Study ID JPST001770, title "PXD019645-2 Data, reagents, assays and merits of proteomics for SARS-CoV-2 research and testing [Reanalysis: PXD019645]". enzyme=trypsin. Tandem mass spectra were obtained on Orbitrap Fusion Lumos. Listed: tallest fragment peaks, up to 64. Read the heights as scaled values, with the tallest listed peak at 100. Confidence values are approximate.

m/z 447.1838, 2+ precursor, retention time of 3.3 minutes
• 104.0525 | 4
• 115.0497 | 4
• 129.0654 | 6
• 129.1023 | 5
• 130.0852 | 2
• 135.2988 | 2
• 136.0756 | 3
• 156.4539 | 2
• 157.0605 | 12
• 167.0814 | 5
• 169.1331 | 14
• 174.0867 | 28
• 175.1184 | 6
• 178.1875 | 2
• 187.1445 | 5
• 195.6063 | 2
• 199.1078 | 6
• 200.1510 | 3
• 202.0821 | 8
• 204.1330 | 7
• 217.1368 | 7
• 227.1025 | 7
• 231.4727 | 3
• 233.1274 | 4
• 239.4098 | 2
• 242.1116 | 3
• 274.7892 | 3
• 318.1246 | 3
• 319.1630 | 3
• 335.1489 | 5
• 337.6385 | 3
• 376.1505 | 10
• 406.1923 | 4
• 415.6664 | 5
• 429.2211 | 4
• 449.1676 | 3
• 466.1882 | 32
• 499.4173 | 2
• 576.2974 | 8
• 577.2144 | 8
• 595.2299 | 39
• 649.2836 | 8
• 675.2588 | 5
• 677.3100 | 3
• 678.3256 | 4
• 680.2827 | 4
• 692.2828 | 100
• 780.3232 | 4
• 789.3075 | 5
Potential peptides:
1. NSPEMC[+57.0215]R (0.99)
Modifications: carbamidomethylation on C6 | Calculated monoisotopic mass: 892.3531 Da | Precursor error: -0.1 ppm | Matched intensity: 61% | Cleavages seen: 5 of 6 | Measured neutral mass: 892.353 Da | Order taken from the database: N1-S2
Peak labels:
104.0525 Imm-M
174.0867 a2
175.1184 y1
199.1078 int. PE-CO
202.0821 b2
227.1025 int. PE
318.1246 y2-NH3
335.1489 y2
337.6385 y5-H2O++
466.1882 y3
577.2144 y4-H2O
595.2299 y4
675.2588 y5-NH3
692.2828 y5